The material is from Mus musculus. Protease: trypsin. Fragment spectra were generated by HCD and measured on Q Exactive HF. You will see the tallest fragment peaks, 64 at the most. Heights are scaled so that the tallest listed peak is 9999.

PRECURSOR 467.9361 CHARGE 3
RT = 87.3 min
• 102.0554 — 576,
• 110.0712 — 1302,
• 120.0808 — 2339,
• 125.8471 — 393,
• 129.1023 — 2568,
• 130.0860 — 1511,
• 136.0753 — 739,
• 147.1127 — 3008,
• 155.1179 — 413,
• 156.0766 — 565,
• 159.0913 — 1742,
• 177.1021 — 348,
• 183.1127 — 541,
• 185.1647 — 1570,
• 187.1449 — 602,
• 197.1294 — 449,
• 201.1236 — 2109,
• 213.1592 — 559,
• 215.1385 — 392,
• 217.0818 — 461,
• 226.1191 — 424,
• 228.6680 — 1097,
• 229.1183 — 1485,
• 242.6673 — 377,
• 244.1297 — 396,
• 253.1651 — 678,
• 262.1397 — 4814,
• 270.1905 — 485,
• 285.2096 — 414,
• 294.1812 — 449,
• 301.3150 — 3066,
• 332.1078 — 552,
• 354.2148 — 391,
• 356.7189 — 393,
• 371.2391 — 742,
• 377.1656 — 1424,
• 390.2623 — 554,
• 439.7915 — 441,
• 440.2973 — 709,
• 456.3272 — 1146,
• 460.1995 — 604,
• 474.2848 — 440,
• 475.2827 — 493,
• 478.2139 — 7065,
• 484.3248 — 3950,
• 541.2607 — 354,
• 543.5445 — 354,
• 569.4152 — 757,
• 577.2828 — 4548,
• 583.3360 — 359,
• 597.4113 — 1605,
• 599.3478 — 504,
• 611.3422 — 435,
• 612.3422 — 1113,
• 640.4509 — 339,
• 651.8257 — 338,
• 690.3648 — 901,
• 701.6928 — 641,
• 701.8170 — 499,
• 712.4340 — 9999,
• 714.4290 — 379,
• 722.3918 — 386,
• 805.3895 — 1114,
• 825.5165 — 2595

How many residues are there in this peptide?
12 residues in total.

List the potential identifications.
* LRTLIDLVTDDK, 0.99

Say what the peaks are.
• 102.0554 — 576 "?",
• 110.0712 — 1302 "?",
• 120.0808 — 2339 "?",
• 125.8471 — 393 "?",
• 129.1023 — 2568 "y1-H2O",
• 130.0860 — 1511 "y1-NH3",
• 136.0753 — 739 "?",
• 147.1127 — 3008 "y1",
• 155.1179 — 413 "?",
• 156.0766 — 565 "?",
• 159.0913 — 1742 "?",
• 177.1021 — 348 "?",
• 183.1127 — 541 "int(VT-H2O)",
• 185.1647 — 1570 "int(LV-CO)",
• 187.1449 — 602 "int(TL-CO)",
• 197.1294 — 449 "int(TL-H2O)",
• 201.1236 — 2109 "int(VT)",
• 213.1592 — 559 "int(LV)",
• 215.1385 — 392 "int(TL)",
• 217.0818 — 461 "int(TD)",
• 226.1191 — 424 "?",
• 228.6680 — 1097 "?",
• 229.1183 — 1485 "int(ID)",
• 242.6673 — 377 "b4(2+)",
• 244.1297 — 396 "y2-H2O",
• 253.1651 — 678 "b2-NH3",
• 262.1397 — 4814 "y2",
• 270.1905 — 485 "b2",
• 285.2096 — 414 "?",
• 294.1812 — 449 "?",
• 301.3150 — 3066 "?",
• 332.1078 — 552 "int(TDD)",
• 354.2148 — 391 "b3-NH3",
• 356.7189 — 393 "b6(2+)",
• 371.2391 — 742 "b3",
• 377.1656 — 1424 "y3",
• 390.2623 — 554 "?",
• 439.7915 — 441 "?",
• 440.2973 — 709 "?",
• 456.3272 — 1146 "a4",
• 460.1995 — 604 "y4-H2O",
• 474.2848 — 440 "?",
• 475.2827 — 493 "?",
• 478.2139 — 7065 "y4",
• 484.3248 — 3950 "b4",
• 541.2607 — 354 "?",
• 543.5445 — 354 "?",
• 569.4152 — 757 "a5",
• 577.2828 — 4548 "y5",
• 583.3360 — 359 "?",
• 597.4113 — 1605 "b5",
• 599.3478 — 504 "?",
• 611.3422 — 435 "?",
• 612.3422 — 1113 "?",
• 640.4509 — 339 "?",
• 651.8257 — 338 "?",
• 690.3648 — 901 "y6",
• 701.6928 — 641 "?",
• 701.8170 — 499 "?",
• 712.4340 — 9999 "b6",
• 714.4290 — 379 "?",
• 722.3918 — 386 "?",
• 805.3895 — 1114 "y7",
• 825.5165 — 2595 "b7"

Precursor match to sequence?
With a calculated m/z of 467.9364, the error comes to -0.7 ppm.